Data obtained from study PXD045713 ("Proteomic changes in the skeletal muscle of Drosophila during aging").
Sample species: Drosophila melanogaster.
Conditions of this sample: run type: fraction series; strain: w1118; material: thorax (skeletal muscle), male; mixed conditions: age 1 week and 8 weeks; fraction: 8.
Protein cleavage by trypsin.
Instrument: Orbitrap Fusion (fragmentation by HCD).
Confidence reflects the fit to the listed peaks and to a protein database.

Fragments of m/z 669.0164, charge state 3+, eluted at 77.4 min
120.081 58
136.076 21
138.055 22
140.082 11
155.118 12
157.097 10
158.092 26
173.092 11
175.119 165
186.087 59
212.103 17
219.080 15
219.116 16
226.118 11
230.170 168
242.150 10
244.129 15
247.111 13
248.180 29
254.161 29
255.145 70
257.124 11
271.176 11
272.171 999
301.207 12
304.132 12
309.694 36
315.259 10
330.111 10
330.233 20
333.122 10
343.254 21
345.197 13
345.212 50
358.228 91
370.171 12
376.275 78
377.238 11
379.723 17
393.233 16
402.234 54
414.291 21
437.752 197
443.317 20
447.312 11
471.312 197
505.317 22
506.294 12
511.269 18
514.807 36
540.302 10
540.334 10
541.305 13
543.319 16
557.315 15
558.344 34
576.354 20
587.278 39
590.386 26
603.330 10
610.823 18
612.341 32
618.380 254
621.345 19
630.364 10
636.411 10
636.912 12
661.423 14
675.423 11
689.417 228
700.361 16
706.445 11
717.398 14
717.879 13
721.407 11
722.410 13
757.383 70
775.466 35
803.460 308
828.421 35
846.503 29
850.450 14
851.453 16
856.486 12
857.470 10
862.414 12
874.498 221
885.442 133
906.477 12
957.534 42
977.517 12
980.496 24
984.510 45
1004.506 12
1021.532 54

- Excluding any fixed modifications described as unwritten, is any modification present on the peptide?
  Yes. Mods: a TMT 6/10/11-plex tag on the N-terminus and oxidation on M7.

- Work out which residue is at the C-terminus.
  Arginine, symbol R.

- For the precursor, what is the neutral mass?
  A neutral mass of 2004.027 Da follows from (m/z − 1.00728) × 3.

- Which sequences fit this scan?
  [+229.1629]-QLFANAM[+15.9949]VGAGLAEDPR 0.99

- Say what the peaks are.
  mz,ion
272.171,y_2
803.460,b_5
618.380,b_3
689.417,b_4
874.498,b_6
471.312,b_2
230.170,intact tag
175.119,y_1
885.442,y_9
358.228,b_1
757.383,y_7
255.145,y_2-NH3
186.087,int AN
120.081,imm F
1021.532,b_7
984.510,y_10
957.534,b_7-CH4SO
587.278,y_5
828.421,y_8
775.466,a_5
846.503,a_6
254.161,y_2-H2O
158.092,y_1-NH3
590.386,a_3
443.317,a_2
330.233,a_1
700.361,y_6
219.116,int M[+15.9949]V-CO
219.080,int AM[+15.9949]
661.423,a_4
247.111,int M[+15.9949]V
1004.506,b_7-NH3
856.486,b_6-H2O
304.132,int M[+15.9949]VG
370.171,y_3-NH3
257.124,int ANA
157.097,int VG
242.150,int AGL
857.470,b_6-NH3
333.122,int NAM[+15.9949]

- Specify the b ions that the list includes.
  b1, b2, b3, b4, b5, b6 and b7.

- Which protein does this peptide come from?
  Heat shock protein 75 kDa, mitochondrial (Trap1, A1Z6L9), residues 658 to 674.

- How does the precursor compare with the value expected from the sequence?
  Calculation gives m/z 669.0173, hence an error of -1.4 ppm.

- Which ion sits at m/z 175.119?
  mz=175.119; ion=y_1; description=the last residue (R), charge 1+